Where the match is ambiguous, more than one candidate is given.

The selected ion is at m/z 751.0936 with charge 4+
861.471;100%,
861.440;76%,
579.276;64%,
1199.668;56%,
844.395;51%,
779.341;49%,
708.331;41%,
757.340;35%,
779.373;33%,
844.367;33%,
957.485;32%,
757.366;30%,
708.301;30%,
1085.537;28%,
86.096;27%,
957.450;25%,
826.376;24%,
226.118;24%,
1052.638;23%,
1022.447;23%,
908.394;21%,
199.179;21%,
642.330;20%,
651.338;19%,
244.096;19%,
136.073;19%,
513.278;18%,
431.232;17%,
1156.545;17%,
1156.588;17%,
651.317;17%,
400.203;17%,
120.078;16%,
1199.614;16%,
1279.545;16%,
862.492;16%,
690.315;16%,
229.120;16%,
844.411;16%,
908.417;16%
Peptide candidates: {"RQDLEDSLQAQQYFADANEAESWMR": 0.99}
Elemental formula: C127H189N37O46S
Mass error: +4.8 ppm
Share of listed intensity explained: 46%
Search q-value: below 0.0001
Species: Homo sapiens
Observed mass: 3000.345 Da
Interpreted peaks:
579.276	y4
708.301	y5
779.341	y6
908.394	y7
1022.447	y8
1279.545	y11
513.278	b4
642.330	b5
757.340	b6
844.367	b7
957.450	b8
1085.537	b9
1156.545	b10
690.315	y5-H2O
826.376	b7-H2O
779.373	b13-H2O²⁺
229.120	int(DL)
86.096	immonium L/I
120.078	immonium F
136.073	immonium Y

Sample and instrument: The biological source of the sample is Homo sapiens. Protein cleavage by trypsin. Acquired on TripleTOF 5600.